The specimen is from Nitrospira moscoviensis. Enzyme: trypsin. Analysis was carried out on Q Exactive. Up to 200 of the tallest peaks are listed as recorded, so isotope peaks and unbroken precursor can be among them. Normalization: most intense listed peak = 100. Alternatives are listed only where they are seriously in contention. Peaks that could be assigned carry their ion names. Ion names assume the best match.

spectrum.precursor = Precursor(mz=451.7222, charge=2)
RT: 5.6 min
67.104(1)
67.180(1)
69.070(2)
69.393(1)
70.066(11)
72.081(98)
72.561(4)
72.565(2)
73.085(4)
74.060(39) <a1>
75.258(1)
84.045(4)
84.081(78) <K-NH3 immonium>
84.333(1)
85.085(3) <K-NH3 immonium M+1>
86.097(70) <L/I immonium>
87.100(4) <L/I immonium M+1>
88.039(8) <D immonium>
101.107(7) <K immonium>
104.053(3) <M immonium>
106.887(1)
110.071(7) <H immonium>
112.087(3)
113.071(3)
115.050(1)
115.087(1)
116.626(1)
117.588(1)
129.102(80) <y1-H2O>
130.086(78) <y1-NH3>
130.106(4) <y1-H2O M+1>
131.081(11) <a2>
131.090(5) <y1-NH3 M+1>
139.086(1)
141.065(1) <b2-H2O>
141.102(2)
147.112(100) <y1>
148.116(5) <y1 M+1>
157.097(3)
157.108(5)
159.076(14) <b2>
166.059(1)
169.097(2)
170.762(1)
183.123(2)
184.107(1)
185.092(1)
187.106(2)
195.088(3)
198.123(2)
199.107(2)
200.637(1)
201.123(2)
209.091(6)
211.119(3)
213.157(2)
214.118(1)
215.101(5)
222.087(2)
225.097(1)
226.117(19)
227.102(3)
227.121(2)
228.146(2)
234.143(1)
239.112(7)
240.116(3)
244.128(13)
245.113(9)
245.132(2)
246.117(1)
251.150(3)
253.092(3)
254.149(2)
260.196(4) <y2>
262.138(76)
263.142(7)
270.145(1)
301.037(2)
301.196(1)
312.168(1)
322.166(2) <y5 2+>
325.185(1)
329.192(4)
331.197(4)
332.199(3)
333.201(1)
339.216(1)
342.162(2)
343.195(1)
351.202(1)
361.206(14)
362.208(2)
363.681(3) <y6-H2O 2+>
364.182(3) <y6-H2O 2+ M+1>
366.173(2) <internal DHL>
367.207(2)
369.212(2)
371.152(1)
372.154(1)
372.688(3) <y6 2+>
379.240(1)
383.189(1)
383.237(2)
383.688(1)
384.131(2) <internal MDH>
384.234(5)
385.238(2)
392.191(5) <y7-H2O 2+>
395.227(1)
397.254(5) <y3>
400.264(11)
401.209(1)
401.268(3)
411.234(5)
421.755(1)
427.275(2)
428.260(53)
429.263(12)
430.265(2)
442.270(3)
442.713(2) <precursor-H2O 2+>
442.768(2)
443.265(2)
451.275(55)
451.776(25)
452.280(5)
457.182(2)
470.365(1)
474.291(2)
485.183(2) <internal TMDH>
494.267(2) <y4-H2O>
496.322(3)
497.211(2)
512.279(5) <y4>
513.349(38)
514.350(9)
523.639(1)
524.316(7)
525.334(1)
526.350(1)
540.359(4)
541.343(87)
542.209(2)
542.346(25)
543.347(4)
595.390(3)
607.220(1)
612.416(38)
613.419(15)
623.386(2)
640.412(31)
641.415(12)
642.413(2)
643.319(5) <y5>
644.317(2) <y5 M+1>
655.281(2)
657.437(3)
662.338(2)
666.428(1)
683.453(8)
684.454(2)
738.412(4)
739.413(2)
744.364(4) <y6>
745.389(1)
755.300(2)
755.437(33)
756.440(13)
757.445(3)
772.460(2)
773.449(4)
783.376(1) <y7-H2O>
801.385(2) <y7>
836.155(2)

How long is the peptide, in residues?
The peptide is 8 residues long.

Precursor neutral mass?
From (m/z − 1.00728) × 2 we get 901.430 Da.

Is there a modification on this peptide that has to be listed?
No reportable modification.

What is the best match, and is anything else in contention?
TGTMDHLK
Certainty: secure
Close rivals: nothing close
Probably co-isolated: RATVIVDK (2+), giving b2 (228.146) | y2 (262.138) | b3 (329.192) | y3 (361.206) | b4 (428.260) | y4 (474.291) | b5 (541.343) | b6 (640.412) | b7 (755.437)